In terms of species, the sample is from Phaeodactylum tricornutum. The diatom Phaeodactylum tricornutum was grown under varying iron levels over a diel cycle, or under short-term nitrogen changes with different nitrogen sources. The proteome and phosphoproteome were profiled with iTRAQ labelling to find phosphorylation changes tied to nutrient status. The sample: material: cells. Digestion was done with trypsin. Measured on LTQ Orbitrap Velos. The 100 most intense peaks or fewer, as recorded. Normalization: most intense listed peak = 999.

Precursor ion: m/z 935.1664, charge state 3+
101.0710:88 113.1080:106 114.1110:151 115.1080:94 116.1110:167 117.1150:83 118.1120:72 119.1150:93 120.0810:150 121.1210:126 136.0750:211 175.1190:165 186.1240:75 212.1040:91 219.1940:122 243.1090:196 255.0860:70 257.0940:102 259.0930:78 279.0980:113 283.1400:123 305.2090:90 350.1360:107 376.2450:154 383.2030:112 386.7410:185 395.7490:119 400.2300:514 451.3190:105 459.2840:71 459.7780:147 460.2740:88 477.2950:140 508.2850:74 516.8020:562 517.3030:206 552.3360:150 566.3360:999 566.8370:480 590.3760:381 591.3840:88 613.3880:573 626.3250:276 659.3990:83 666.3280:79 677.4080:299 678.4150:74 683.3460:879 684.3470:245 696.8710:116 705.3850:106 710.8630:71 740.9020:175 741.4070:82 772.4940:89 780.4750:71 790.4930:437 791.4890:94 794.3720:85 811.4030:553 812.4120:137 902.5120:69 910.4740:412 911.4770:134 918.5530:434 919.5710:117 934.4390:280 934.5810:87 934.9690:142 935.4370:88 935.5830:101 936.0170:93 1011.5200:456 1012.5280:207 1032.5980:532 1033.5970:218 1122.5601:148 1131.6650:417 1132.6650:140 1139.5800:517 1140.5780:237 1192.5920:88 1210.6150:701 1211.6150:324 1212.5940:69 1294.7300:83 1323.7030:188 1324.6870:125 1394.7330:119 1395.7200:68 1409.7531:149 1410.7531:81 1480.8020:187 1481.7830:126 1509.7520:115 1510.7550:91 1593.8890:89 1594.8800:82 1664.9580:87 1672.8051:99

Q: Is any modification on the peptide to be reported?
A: Yes, it has an iTRAQ 8-plex tag on the N-terminus.

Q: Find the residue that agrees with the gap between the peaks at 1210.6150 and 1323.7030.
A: The match is leucine or isoleucine (L/I): gap 113.0880, residue mass 113.0841.

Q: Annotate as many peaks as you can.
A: 175.1190 y1 | 400.2300 y3 | 626.3250 y5 | 683.3460 y6 | 811.4030 y7 | 910.4740 y8 | 1011.5200 y9 | 1139.5800 y10 | 1210.6150 y11 | 1323.7030 y12 | 1394.7330 y13 | 1509.7520 y14 | 1672.8051 y15 | 376.2450 b1 | 477.2950 b2 | 590.3760 b3 | 677.4080 b4 | 790.4930 b5 | 918.5530 b6 | 1032.5980 b7 | 1131.6650 b8 | 1294.7300 b9 | 1409.7531 b10 | 1480.8020 b11 | 1593.8890 b12 | 383.2030 y3-NH3 | 666.3280 y6-NH3 | 794.3720 y7-NH3 | 1122.5601 y10-NH3 | 1192.5920 y11-H2O | 459.2840 b2-H2O | 659.3990 b4-H2O | 772.4940 b5-H2O | 243.1090 int QN | 279.0980 int YD | 283.1400 int QGP | 350.1360 int YDA | 101.0710 immonium Q | 136.0750 immonium Y | 113.1080 reporter | 114.1110 reporter | 115.1080 reporter | 116.1110 reporter | 117.1150 reporter | 118.1120 reporter | 119.1150 reporter | 121.1210 reporter | 591.3840 b3 iso1 | 678.4150 b4 iso1 | 684.3470 y6 iso1 | 791.4890 b5 iso1 | 812.4120 y7 iso1 | 911.4770 y8 iso1 | 1012.5280 y9 iso1 | 1033.5970 b7 iso1 | 1132.6650 b8 iso1 | 1140.5780 y10 iso1 | 1211.6150 y11 iso1 | 1410.7531 b10 iso1 | 1510.7550 y14 iso1 | 1594.8800 b12 iso1

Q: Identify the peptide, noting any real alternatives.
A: [+304.2054]-ATISIQNVYDALAQTVQGPEPQR
Reliability: very high
Could also be: none found